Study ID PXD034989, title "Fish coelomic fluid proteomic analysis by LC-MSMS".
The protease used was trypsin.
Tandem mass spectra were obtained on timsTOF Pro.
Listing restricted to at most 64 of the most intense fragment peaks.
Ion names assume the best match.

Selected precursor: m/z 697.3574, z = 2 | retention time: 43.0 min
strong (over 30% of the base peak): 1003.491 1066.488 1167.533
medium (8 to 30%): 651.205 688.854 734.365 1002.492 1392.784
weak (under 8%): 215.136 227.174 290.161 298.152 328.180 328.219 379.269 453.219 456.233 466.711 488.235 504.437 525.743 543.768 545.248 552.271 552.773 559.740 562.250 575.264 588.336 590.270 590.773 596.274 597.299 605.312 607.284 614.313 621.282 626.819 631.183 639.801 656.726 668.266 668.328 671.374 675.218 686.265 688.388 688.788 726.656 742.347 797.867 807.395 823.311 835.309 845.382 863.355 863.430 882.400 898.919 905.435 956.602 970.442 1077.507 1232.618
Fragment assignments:
mz,ion
588.336,y(6)
882.400,y(8)
1066.488,y(10)
1167.533,y(11)
227.174,b(2)
328.219,b(3)
671.374,y(7)-CH4SO
905.435,y(9)-CH4SO
1002.492,y(10)-CH4SO
575.264,y(11)-H2O++
845.382,b(8)-H2O
651.205,int. PSM[Oxidation]M[Oxidation]GD
Best hit: ILTPSM[Oxidation]M[Oxidation]GDVLGK
How sure: probable
Modified residues: oxidation on M6 and oxidation on M7
Molecular formula: C59H104N14O20S2
Matched intensity: 43%
Backbone bonds with an ion: 4 of 12
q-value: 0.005
Order not shown by the fragments: P4-S5, G8-K13